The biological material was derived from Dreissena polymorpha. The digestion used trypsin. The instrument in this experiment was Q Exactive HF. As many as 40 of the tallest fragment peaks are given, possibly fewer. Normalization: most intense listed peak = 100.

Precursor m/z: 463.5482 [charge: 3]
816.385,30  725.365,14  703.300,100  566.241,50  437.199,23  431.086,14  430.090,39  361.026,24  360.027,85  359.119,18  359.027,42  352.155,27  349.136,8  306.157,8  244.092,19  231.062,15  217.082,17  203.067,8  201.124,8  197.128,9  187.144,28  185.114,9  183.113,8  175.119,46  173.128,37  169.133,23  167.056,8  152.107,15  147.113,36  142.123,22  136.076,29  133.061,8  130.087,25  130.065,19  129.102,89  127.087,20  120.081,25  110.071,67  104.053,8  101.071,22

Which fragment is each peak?
y1 = 175.119, y2 = 306.157, y3 = 437.199, y4 = 566.241, y5 = 703.300, y5++ = 352.155, y6 = 816.385, b2-H2O = 197.128, a2 = 187.144, internal DDQ = 359.119, Imm-Q = 101.071, Imm-M = 104.053, Imm-H = 110.071

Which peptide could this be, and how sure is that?
LTDDQIHEMMR [99%]